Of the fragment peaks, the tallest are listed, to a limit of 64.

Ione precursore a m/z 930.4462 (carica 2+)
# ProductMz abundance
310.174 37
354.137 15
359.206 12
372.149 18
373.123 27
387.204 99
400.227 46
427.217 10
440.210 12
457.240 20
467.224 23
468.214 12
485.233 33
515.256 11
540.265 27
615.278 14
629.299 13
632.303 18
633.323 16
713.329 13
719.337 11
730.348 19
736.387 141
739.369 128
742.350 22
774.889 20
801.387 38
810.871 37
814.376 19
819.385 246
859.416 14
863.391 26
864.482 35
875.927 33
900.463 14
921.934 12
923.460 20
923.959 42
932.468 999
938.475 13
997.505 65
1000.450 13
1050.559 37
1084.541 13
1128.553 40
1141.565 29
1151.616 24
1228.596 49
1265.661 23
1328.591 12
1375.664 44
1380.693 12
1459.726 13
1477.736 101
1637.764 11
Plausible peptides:
1) EGANIFSGSPVATNDPQR: high
Mods: none
Chemical formula: C78H122N24O29
Monoisotopic mass: 1858.8810 Da
Matched intensity: 19%
Cleavages seen: 12 of 17
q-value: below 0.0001
Residues the ladder does not order: E1-N4, P16-R18
Annotated peaks: [(354.137, "b(4)-H2O"), (372.149, "b(4)"), (400.227, "y(3)"), (457.240, "a(5)"), (467.224, "b(5)-H2O"), (468.214, "b(5)-NH3"), (485.233, "b(5)"), (515.256, "y(4)"), (615.278, "b(6)-NH3"), (629.299, "y(5)"), (632.303, "b(6)"), (713.329, "y(6)-NH3"), (719.337, "b(7)"), (730.348, "y(6)"), (801.387, "y(7)"), (863.391, "b(9)"), (900.463, "y(8)"), (921.934, "prec-NH3 2+"), (997.505, "y(9)"), (1084.541, "y(10)"), (1141.565, "y(11)"), (1228.596, "y(12)"), (1375.664, "y(13)")]

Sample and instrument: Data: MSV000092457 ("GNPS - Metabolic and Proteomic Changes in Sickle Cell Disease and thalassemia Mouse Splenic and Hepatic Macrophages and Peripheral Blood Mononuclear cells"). Organism(s): Mus musculus. Sample conditions: material: spleen macrophages; health: beta-thalassemia; genotype: Hbbth3/+ (heterozygous beta1/beta2 globin deletion). For digestion, trypsin was used. The data come from timsTOF Pro 2.